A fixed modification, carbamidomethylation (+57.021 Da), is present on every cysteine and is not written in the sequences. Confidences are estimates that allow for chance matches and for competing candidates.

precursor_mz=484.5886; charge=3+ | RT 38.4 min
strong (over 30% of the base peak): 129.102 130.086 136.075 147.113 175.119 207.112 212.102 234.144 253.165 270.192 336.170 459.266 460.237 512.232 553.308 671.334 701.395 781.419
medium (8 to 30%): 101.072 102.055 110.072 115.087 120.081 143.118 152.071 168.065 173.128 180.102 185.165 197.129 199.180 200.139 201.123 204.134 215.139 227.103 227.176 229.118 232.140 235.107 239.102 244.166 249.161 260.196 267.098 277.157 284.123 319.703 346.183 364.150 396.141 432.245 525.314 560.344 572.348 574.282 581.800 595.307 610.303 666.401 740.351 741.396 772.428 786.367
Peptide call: LRPGEIDPNPESK - 0.99
PTMs: none; Monoisotopic mass: 1450.7416 Da; Backbone bonds with an ion: 8 of 12
Explained peaks:
  147.113 y1
  234.144 y2
  460.237 y4
  574.282 y5
  671.334 y6
  336.170 y6++
  786.367 y7
  270.192 b2
  553.308 b5
  277.157 b5++
  781.419 b7
  129.102 y1-H2O
  130.086 y1-NH3
  253.165 b2-NH3
  175.119 b3-H2O++
  525.314 a5
  201.123 int(ID-CO)
  212.102 int(PN)
  227.103 int(PE)
  229.118 int(ID)
  284.123 int(PGE)
  512.232 int(PGEID)
  102.055 imm. E

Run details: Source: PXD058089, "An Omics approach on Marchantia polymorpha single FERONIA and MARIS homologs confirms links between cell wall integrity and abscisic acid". Origin (species): Marchantia polymorpha. Recorded for this sample: run type: fraction series; material: thallus with rhizoids; pooled conditions: Tak-1, Tak-2, Mpfer-1, Mpmri-1; extract: strong cation exchange fractionation; fraction: SCX fraction 7. Protein cleavage by trypsin. The spectra come from Q Exactive Plus, and fragmentation was by HCD.